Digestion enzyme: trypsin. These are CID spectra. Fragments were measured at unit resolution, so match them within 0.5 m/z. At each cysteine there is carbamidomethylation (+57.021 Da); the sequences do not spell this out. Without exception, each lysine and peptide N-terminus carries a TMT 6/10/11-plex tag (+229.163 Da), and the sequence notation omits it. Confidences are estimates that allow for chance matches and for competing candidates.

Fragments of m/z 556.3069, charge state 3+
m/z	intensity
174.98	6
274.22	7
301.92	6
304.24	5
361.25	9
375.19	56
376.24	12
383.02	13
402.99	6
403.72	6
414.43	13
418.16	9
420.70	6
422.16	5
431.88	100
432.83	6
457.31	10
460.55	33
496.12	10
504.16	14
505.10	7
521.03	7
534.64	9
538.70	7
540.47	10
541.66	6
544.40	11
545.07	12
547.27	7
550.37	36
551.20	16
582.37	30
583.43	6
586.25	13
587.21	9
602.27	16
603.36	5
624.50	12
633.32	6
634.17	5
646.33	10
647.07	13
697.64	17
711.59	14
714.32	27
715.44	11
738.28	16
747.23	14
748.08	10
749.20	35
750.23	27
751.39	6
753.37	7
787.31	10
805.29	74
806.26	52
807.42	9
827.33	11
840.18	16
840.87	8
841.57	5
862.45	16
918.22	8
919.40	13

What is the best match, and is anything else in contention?
NLEQISEQIHAR
Confidence in the match: near certain

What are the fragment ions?
174.98 (y1) | 383.02 (y3) | 496.12 (y4) | 624.50 (y5) | 753.37 (y6) | 840.18 (y7) | 420.70 (y7²⁺) | 361.25 (y9³⁺) | 457.31 (b2) | 714.32 (b4) | 827.33 (b5) | 711.59 (b10²⁺) | 747.23 (b11²⁺) | 586.25 (b3 or b8²⁺) | 550.37 (p-H2O³⁺) | 715.44 (b4 isotope)